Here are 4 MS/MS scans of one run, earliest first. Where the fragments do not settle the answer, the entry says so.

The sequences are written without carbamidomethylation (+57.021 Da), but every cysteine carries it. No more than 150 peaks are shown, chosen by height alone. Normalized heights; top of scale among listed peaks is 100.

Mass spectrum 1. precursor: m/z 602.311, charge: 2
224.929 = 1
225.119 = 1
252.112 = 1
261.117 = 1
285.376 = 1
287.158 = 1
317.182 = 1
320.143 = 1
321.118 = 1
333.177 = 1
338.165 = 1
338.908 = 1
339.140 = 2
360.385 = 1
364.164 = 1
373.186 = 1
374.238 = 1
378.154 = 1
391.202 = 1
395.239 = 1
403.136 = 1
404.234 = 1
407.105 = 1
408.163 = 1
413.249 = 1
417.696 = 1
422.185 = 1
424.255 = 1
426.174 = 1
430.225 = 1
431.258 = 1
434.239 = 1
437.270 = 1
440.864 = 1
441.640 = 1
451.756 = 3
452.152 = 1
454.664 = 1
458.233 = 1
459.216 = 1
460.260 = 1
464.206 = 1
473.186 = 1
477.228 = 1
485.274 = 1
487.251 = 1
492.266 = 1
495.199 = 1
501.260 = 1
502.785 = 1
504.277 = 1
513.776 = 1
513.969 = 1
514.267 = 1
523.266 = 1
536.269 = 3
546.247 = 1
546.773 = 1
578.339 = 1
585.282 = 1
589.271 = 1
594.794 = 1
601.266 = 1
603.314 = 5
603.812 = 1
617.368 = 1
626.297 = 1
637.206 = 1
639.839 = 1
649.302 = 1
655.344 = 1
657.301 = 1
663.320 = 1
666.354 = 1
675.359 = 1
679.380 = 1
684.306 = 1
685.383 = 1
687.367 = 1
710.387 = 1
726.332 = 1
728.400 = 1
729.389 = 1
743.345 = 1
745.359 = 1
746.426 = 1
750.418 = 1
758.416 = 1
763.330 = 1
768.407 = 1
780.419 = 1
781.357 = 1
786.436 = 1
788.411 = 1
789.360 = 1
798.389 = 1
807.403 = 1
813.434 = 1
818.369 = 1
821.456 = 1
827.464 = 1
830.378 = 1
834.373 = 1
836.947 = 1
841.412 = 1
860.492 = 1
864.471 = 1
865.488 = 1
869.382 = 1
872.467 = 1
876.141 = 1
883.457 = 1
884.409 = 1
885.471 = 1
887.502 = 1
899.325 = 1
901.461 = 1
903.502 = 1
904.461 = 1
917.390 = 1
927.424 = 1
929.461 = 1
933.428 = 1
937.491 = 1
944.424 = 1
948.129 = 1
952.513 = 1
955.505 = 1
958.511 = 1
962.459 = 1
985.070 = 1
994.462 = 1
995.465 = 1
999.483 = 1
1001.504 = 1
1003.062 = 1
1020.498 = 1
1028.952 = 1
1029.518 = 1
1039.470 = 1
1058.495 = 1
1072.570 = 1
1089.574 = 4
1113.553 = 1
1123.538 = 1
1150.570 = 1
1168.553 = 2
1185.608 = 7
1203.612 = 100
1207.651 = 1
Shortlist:
1. GGHSSSLFGNIK (90%)
Mods: none
Stretches of unproven order: S6-L7, I11-K12
Annotation: parent+ at 1203.612 | y10+ at 1089.574 | b4+ at 339.140 | y9+ at 952.513 | y3+ at 374.238 | b7+ at 626.297 | y8+ at 865.488 | y5+ at 578.339 | b10+ at 944.424 | y4+ at 431.258 | b3+ at 252.112 | b9+ at 830.378 | b10-NH3++ at 464.206 | b5-H2O+ at 408.163 | b5+ at 426.174 | b6-H2O+ at 495.199

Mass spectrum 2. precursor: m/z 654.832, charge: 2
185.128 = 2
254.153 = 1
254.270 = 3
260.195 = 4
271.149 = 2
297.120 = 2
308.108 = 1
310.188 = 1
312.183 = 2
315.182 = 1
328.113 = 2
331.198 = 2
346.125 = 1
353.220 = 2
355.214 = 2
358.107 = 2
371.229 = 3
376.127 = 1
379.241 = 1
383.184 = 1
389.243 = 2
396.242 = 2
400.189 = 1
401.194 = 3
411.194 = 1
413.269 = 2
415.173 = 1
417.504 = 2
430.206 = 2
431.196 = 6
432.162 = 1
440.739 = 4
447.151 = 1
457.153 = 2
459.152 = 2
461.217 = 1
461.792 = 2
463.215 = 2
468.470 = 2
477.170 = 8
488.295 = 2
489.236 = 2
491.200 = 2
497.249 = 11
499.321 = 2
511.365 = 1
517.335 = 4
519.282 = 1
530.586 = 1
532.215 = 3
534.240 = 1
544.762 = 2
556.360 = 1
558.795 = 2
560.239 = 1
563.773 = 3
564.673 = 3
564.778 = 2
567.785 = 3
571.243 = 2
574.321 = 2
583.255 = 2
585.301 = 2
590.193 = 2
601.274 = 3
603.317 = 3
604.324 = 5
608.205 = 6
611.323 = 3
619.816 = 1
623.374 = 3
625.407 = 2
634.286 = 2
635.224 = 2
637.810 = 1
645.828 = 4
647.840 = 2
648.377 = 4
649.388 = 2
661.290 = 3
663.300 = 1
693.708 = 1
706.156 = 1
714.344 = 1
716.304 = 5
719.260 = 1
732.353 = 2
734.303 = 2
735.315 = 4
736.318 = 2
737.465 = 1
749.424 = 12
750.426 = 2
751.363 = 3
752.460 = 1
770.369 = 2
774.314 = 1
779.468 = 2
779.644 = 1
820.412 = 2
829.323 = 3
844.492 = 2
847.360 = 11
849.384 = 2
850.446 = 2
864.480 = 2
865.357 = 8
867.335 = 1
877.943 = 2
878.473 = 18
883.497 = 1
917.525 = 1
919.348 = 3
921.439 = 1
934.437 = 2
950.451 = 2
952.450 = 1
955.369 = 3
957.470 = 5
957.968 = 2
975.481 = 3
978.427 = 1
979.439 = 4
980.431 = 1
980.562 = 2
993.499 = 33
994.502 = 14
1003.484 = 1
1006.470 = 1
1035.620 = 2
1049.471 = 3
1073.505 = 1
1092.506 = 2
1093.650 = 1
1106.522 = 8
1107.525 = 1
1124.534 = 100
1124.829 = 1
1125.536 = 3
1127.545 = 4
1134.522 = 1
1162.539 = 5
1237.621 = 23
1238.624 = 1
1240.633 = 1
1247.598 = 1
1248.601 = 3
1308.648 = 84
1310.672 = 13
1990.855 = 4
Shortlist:
1. ALMDETMKELK (99%)
Mods: none
Stretches of unproven order: none
Annotation: y9+ at 1124.534 | parent+ at 1308.648 | y8+ at 993.499 | y10+ at 1237.621 | y7+ at 878.473 | y8+ isotope at 994.502 | y6+ at 749.424 | y8++ at 497.249 | y9-H2O+ at 1106.522 | b4+ at 431.196 | b10+ at 1162.539 | y2+ at 260.195 | y5+ at 648.377 | y4+ at 517.335 | parent-H2O++ at 645.828 | b9+ at 1049.471 | y9+ isotope at 1125.536 | y3-H2O+ at 371.229 | y8-H2O+ at 975.481 | b6+ at 661.290 | y6+ isotope at 750.426 | b2+ at 185.128 | internal DET-H2O at 328.113 | y4-H2O+ at 499.321 | y3+ at 389.243 | internal DET at 346.125 | y9-H2O+ isotope at 1107.525 | b5+ at 560.239 | y10+ isotope at 1238.624 | b7-H2O+ at 774.314

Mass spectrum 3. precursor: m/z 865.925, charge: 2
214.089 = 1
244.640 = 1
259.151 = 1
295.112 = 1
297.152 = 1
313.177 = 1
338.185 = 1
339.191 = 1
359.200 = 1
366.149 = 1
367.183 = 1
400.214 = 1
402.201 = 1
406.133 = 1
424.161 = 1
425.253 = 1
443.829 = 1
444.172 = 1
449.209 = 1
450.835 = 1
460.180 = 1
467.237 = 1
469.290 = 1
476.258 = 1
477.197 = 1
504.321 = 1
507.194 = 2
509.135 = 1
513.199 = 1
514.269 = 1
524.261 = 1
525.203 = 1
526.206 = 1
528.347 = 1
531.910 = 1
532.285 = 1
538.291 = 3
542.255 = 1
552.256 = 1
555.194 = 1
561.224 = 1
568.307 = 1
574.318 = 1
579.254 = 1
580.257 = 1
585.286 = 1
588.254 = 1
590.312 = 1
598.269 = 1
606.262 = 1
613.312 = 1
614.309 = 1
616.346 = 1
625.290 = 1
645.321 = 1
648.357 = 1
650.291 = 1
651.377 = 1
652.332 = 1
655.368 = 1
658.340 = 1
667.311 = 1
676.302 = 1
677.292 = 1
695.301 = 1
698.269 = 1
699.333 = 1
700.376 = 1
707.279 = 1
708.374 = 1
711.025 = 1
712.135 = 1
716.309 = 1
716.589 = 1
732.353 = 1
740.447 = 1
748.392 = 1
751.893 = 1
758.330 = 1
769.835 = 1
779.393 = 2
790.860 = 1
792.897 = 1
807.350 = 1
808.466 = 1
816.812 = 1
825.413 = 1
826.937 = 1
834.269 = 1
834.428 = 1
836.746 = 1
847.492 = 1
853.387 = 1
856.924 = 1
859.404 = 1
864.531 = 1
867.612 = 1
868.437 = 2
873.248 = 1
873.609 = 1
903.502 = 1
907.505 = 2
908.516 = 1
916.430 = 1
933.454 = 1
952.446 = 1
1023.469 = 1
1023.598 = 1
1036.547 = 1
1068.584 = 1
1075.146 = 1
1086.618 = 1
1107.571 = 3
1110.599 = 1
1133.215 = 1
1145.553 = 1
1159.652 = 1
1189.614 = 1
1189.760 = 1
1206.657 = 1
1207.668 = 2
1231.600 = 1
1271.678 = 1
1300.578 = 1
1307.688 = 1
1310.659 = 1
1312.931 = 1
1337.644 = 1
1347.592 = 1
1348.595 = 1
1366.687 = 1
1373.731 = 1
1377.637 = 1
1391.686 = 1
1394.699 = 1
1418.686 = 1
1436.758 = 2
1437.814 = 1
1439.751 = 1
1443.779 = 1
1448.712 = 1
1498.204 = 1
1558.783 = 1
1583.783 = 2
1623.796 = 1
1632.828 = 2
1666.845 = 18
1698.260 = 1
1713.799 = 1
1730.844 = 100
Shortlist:
1. FM[+15.9949]ETVAEKALQEYR (90%)
Mods: oxidation on M2
Stretches of unproven order: L10-Q11, Y13-R14
Annotation: parent+ at 1730.844 | y9+ at 1107.571 | y7+ at 907.505 | y12+ at 1436.758 | y13+ at 1583.783 | b4-H2O+ at 507.194 | b3+ at 424.161 | y8+ at 1036.547 | y2+ at 338.185 | y5+ at 708.374 | b5-H2O+ at 606.262 | y3+ at 467.237 | y11+ at 1307.688 | b4+ at 525.203 | b6+ at 695.301 | parent-H2O++ at 856.924 | y10+ at 1206.657 | b2+ at 295.112 | b4+ isotope at 526.206 | y3-H2O+ at 449.209 | b8+ at 952.446 | y10-NH3+ at 1189.614 | b9+ at 1023.469 | y2+ isotope at 339.191 | b6-H2O+ at 677.292 | y7+ isotope at 908.516

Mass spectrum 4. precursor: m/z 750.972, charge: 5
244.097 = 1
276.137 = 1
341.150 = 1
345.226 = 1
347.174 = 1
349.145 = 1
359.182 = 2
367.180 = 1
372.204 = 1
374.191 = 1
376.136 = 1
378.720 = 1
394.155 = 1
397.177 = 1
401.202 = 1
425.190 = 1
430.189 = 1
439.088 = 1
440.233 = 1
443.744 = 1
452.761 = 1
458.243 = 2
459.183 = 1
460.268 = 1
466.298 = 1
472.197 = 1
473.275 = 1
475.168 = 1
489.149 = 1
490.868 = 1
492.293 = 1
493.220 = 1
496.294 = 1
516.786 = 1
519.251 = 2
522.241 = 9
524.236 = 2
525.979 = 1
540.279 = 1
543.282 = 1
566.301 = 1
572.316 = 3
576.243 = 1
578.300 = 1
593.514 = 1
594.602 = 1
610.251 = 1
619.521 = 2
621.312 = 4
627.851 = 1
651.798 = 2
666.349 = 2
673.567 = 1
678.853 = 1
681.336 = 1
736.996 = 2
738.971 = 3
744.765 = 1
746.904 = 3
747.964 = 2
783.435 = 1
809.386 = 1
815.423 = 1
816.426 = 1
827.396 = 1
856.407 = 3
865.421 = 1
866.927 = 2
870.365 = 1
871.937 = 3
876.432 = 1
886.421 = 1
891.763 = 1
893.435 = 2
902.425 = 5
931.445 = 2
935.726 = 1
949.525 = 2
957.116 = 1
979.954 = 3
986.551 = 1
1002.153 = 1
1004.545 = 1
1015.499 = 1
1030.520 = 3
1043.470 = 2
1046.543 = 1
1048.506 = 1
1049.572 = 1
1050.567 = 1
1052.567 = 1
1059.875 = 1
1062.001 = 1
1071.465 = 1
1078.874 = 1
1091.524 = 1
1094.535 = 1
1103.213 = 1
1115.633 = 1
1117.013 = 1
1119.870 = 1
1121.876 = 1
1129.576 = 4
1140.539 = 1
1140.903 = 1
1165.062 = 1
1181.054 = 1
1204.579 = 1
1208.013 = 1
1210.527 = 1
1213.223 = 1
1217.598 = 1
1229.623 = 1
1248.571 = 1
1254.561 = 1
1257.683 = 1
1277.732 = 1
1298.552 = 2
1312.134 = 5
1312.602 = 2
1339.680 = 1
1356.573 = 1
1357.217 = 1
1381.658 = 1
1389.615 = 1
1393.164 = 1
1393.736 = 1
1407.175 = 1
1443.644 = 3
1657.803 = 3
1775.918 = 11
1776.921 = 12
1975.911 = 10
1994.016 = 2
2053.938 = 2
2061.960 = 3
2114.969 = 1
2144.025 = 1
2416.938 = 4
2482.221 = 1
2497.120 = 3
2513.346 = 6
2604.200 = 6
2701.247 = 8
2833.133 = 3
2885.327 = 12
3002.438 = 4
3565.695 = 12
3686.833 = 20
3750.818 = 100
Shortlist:
1. GKWERPFEVKDTEEEDFHVDQVTTVKVPM[+15.9949]MK (50%)
2. GKWERPFEVKDTEEEDFHVDQVTTVKVPMM[+15.9949]K (40%)
The site of the modification is ambiguous.
Annotation, assuming the first: parent+ at 3750.818 | y15+ isotope at 1776.921 | b24-H2O+ at 2885.327 | y29+ at 3565.695 | y15+ at 1775.918 | b16+ at 1975.911 | y4+ at 522.241 | b22+ at 2701.247 | y22-H2O+ at 2604.200 | y5+ at 621.312 | b9+ at 1129.576 | b25+ at 3002.438 | b24-NH3++ at 1443.644 | b8+ at 1030.520 | b16-NH3++ at 979.954 | b11+++ at 458.243 | y8+ at 949.525 | y9+ at 1050.567 | internal DTEE at 475.168 | b17++ at 1062.001 | b10+ at 1257.683 | y3+ at 425.190 | internal PM[+15.9949]M at 376.136 | y9-H2O++ at 516.786 | b23-NH3++ at 1393.164 | b3+ at 372.204 | y20-H2O++ at 1181.054

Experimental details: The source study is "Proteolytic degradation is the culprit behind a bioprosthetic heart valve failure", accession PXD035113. This one is from Homo sapiens. Proteolytic enzyme: trypsin. Which instrument? maXis.